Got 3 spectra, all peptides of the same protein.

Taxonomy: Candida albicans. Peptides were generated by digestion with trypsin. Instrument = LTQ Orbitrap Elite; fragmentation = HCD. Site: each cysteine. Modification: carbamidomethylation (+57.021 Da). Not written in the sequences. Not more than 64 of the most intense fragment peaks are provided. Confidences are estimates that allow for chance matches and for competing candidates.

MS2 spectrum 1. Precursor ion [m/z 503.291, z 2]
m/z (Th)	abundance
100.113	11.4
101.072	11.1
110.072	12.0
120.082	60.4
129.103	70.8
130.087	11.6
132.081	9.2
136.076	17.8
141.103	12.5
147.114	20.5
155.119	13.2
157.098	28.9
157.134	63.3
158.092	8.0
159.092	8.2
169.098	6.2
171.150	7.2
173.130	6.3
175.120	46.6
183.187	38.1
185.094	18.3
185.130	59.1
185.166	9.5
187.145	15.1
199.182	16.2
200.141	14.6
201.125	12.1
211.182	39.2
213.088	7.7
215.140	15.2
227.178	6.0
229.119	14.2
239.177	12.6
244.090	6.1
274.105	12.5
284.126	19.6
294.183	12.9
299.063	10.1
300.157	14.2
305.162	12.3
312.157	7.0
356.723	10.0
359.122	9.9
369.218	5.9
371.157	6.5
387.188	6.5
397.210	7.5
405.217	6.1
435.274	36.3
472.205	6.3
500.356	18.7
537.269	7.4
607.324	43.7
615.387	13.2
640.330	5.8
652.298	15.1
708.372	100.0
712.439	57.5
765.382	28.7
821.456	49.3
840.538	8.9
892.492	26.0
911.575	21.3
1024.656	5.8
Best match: LAITGDIFR, 99%
Fragment assignments: {"immonium F": 120.08, "a2": 157.13, "y1-NH3": 158.09, "y1": 175.12, "b2": 185.13, "TGD internal": 274.11, "y2-NH3": 305.16, "ITGD internal": 387.19, "y3": 435.27, "y5": 607.32, "y6": 708.37, "y7": 821.46, "y8": 892.49}

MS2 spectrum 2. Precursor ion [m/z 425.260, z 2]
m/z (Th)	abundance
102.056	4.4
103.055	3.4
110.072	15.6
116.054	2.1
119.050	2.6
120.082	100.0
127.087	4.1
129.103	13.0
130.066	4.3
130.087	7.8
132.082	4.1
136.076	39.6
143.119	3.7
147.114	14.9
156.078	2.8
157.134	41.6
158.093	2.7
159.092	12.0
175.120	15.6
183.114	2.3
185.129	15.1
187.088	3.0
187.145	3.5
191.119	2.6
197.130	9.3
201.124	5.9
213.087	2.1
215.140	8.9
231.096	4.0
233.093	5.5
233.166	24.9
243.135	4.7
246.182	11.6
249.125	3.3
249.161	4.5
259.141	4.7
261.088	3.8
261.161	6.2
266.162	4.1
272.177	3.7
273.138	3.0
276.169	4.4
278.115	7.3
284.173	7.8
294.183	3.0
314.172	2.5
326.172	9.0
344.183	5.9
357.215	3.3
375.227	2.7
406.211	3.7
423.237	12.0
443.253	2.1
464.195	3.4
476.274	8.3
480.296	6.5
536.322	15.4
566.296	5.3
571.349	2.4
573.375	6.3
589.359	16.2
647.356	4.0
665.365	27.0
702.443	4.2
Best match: FLLTEVK, 99%
Fragment assignments: {"immonium E": 102.06, "immonium F": 120.08, "y1-H2O": 129.10, "y1-NH3": 130.09, "y1": 147.11, "a2": 233.17, "y2": 246.18, "b2": 261.16, "LTE-H2O internal": 326.17, "LTE internal": 344.18, "y3-H2O": 357.22, "y3": 375.23, "LTEV internal": 443.25, "y4": 476.27, "y5-H2O": 571.35, "y5": 589.36, "y6": 702.44}
Probably mixed in: ALEIFTR [z=2] - y1 175.12, b2 185.13, y2 276.17, b3 314.17, y3 423.24, y4 536.32, y5 665.37

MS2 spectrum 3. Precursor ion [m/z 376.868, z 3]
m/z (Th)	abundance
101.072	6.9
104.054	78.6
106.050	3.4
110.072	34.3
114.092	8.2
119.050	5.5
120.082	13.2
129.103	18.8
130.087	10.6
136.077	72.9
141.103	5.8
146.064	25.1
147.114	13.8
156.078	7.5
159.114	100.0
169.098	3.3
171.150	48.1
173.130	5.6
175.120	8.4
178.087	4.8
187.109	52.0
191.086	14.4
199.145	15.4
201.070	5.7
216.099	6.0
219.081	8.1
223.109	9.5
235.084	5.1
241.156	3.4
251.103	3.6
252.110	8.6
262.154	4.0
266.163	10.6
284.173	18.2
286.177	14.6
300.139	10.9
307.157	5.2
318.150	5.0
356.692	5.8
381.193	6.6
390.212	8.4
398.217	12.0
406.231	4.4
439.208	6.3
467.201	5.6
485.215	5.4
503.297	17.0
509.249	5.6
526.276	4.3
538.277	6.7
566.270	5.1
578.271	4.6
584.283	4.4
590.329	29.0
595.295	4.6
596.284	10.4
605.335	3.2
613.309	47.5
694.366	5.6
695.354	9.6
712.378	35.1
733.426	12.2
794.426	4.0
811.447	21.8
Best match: MSVVVSQNHK, 99%
Fragment assignments: {"immonium Q": 101.07, "immonium M": 104.05, "immonium H": 110.07, "y1-H2O": 129.10, "y1-NH3": 130.09, "y1": 147.11, "a2": 191.09, "b2-H2O": 201.07, "b2": 219.08, "y2-H2O": 266.16, "y2": 284.17, "SVV internal": 286.18, "b3-H2O": 300.14, "y5++": 307.16, "b3": 318.15, "y6++": 356.69, "y3-NH3": 381.19, "y3": 398.22, "y7++": 406.23, "SQNH internal": 467.20, "y4-NH3": 509.25, "y4": 526.28, "y5-H2O": 595.30, "y5-NH3": 596.28, "y5": 613.31, "y6-H2O": 694.37, "y6-NH3": 695.35, "y6": 712.38, "y7-NH3": 794.43, "y7": 811.45}

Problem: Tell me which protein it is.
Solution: Cation-transporting ATPase (CAALFM_C202490CA, A0A1D8PGL4).

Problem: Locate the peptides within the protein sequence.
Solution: MSVVVSQNHK (825-834), LAITGDIFR (997-1005), FLLTEVK (1006-1012).

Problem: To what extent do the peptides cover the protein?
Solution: They cover 2% of the protein, 26 of its 1350 residues.